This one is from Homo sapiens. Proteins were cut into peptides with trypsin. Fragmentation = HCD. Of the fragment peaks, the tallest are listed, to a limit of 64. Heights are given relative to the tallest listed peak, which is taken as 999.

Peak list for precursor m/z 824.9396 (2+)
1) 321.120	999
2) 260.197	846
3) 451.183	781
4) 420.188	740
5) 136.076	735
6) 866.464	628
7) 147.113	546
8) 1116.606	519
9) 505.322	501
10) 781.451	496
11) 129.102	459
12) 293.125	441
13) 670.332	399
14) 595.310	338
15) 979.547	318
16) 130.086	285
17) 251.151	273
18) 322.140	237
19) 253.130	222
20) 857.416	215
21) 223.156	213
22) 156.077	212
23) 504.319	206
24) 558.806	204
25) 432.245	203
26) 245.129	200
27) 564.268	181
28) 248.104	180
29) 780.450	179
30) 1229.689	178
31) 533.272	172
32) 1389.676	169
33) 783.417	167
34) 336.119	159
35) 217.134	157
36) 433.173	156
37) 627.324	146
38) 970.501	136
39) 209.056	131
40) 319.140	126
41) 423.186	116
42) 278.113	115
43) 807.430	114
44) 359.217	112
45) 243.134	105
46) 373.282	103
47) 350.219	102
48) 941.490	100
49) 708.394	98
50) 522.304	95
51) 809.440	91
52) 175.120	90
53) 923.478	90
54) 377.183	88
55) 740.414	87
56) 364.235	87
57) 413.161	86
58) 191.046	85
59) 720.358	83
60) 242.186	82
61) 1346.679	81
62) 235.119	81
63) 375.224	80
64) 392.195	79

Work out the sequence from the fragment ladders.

Neutral mass 1647.865 Da (precursor m/z 824.9396, 2+).

y ladder, read from the C-terminal end, beginning with water plus a proton (19.018):
y1 147.113: +128.095 = K
y2 260.197: +113.084 = L/I
y3 375.224: +115.027 = D
y4 432.245: +57.021 = G
y5 595.310: +163.065 = Y
y6 708.394: +113.084 = L/I
y7 809.440: +101.046 = T
y8 866.464: +57.024 = G
y9 979.547: +113.083 = L/I
y10 1116.606: +137.059 = H
y11 1229.689: +113.083 = L/I
Taking the last y ion from MH+ leaves 419.18 = a gap of unknown composition

Reading from the N-terminal end, the b series starts at a proton (1.007):
b 321.120: +320.113 = a gap of unknown composition
b 420.188: +99.068 = V
b 533.272: +113.084 = L/I
b 670.332: +137.060 = H
b 783.417: +113.085 = L/I
b 941.490: +158.073 = tentatively A + S, or G + T, order unknown
b 1389.676: +448.186 = a gap of unknown composition
From the last b ion up to MH+ less water: 241.19 = tentatively K + L/I, order unknown

Combined: [320.113 Da]VLHLGTLYGDLK. These steps give only the mass of each gap. Read L as L or I.

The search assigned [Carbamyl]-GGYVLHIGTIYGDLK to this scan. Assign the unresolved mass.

[Carbamyl]-GGY accounts for the 320.113 gap (calc. 320.112).
Total: 1647.862 Da calculated, 1647.865 Da from the precursor.

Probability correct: 0.99
Peak identities:
147.11: y_1
260.20: y_2
375.22: y_3
432.25: y_4
595.31: y_5
708.39: y_6
809.44: y_7
866.46: y_8
979.55: y_9
1116.61: y_10
558.81: y_10^2
1229.69: y_11
321.12: b_3
420.19: b_4
533.27: b_5
670.33: b_6
783.42: b_7
941.49: b_9
1389.68: b_13
129.10: y_1-18
130.09: y_1-17
242.19: y_2-18
923.48: b_9-18
293.13: a_3
392.20: a_4
223.16: int LH-28
251.15: int LH
336.12: int YGD
350.22: int VLH
364.24: int LHI
136.08: immonium Y